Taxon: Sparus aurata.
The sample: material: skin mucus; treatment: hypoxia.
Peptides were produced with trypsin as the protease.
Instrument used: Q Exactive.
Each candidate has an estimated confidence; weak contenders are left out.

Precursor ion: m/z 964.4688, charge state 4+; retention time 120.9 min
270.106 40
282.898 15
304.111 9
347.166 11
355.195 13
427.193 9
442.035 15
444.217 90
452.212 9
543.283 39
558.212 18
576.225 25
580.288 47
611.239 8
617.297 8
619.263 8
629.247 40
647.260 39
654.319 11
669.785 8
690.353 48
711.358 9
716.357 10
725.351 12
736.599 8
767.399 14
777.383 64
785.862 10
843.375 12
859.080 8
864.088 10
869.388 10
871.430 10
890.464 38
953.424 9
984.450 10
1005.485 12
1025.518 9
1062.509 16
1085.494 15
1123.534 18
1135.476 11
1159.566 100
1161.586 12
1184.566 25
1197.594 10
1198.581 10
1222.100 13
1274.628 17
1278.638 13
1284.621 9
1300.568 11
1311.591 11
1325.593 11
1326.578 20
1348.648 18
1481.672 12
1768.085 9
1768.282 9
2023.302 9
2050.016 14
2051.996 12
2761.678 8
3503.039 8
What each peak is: y11 at 1159.566, y4 at 444.217, y7 at 777.383, y6 at 690.353, y11^2 at 580.288, internal PGD at 270.106, b8-H2O at 629.247, y5 at 543.283, b8 at 647.260, y8 at 890.464, b7 at 576.225, y37^3 at 1184.566, b7-H2O at 558.212, b29^2 at 1348.648, y10 at 1062.509, b10 at 843.375, y9 at 1005.485, b16 at 1300.568, y3 at 347.166, y4-NH3 at 427.193, b3 at 304.111, b28^2 at 1284.621, a8 at 619.263
Peptide call: SDTSGGAAPVGGASGQLVVTATHPYTGQQPGDLSFVPGDR
How sure: very likely
Precursor mass error: -1.2 ppm
Explained intensity: 61%
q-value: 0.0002
Organism: Sparus aurata